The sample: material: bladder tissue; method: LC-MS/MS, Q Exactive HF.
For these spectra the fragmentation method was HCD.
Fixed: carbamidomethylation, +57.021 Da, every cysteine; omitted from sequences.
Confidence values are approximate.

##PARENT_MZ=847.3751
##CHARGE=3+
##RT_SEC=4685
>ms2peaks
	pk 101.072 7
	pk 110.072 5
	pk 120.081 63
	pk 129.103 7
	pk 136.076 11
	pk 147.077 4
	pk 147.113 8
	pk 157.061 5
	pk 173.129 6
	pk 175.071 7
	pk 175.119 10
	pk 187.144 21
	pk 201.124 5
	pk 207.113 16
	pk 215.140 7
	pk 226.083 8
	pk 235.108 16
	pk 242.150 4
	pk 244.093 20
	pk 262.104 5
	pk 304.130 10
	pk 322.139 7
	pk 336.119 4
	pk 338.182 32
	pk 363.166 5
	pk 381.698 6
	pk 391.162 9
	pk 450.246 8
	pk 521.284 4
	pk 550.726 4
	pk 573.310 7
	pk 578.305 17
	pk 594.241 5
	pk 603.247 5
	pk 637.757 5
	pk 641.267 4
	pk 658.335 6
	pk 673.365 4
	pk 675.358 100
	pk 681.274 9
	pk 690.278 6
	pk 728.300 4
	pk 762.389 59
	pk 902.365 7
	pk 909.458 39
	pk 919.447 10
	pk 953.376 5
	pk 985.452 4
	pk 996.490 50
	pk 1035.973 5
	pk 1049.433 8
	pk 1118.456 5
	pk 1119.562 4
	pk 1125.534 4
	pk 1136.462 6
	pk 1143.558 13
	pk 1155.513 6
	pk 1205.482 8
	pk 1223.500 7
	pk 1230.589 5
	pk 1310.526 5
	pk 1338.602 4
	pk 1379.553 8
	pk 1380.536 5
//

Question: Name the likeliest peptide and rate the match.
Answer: SSSFPGHSDFSSSSFSFSPGAGAFR
Estimated probability: 99%
Other possibilities: none found

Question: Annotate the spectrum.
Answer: 175.12: y1 +R; 450.25: y4 +GAF; 521.28: y5 +A; 578.31: y6 +G; 675.36: y7 +P; 338.18: y7++; 762.39: y8 +S; 381.70: y8++; 909.46: y9 +F; 996.49: y10 +S; 1143.56: y11 +F; 1230.59: y12 +S; 175.07: b2 +SS; 262.10: b3 +S; 902.37: b9; 1049.43: b10 +F; 1136.46: b11 +S; 1223.50: b12 +S; 1310.53: b13 +S; 658.34: y7-NH3; 157.06: b2-H2O; 244.09: b3-H2O; 391.16: b4-H2O; 1118.46: b11-H2O; 1205.48: b12-H2O; 603.25: b12-H2O++; 1379.55: b14-H2O; 690.28: b14-H2O++; 147.08: a2; 207.11: int. SF-CO; 235.11: int. SF; 304.13: int. SSF-H2O; 322.14: int. SSF; 641.27: int. PGHSDF; 110.07: immonium H; 120.08: immonium F

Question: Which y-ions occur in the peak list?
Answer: y1, y4, y5, y6, y7, y8, y9, y10, y11 and y12.

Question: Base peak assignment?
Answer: You are looking at y7 at m/z 675.358, which corresponds to the last 7 residues (PGAGAFR), charge 1+.

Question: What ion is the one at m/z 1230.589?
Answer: mz=1230.589; ion=y12; description=the last 12 residues (SFSFSPGAGAFR), charge 1+

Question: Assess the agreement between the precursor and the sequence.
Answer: The theoretical value, m/z 847.3753, yields a relative error of -0.2 ppm.